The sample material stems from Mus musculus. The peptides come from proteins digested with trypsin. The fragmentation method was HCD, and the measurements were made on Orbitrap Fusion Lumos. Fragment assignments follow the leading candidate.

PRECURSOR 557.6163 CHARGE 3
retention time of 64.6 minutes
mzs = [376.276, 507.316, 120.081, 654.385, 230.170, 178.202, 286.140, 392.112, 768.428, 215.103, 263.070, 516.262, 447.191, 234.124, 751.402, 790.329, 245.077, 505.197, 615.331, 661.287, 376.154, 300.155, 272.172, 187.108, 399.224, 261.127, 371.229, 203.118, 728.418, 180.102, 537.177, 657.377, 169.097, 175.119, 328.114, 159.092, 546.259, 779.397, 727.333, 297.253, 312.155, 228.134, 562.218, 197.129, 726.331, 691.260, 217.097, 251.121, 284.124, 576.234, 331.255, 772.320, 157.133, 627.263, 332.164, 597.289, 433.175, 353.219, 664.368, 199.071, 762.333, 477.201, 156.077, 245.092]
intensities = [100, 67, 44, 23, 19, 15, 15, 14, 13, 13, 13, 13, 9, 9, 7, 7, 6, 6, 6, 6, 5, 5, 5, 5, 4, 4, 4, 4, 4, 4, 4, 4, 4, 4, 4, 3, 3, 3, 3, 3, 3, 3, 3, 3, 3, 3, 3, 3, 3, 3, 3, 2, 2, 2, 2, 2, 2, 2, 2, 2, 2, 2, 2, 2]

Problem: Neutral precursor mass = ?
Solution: 1669.827 Da, calculated as (m/z − 1.00728) × 3.

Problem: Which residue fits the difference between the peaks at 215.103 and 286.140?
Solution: Spacing 71.037 -> alanine (A), residue mass 71.037.

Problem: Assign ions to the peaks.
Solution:
y1+	376.276
y2+	507.316
y3+	654.385
y4+	768.428
b2+	215.103
b3+	286.140
b4+	399.224
b5+	546.259
b6+	661.287
b7+	790.329
y4-NH3+	751.402
b6-CH4SO+	597.289
b7-CH4SO+	726.331
b7-H2O+	772.320
a2+	187.108
a4+	371.229
a7+	762.333
int. IN	228.134
int. DE	245.077
int. LM[Oxidation]	261.127
int. M[Oxidation]D	263.070
int. DAL	300.155
int. ALM[Oxidation]	332.164
int. LM[Oxidation]D	376.154
int. M[Oxidation]DE	392.112
int. DALM[Oxidation]	447.191
int. LM[Oxidation]DE	505.197
immonium F	120.081
tag ion	230.170

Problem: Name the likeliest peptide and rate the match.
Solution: VDALM[Oxidation]DEINFMK[TMT6plex] (prob. 99%)

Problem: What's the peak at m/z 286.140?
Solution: You are looking at b3+ at m/z 286.140, which corresponds to the first 3 residues (VDA), charge 1+.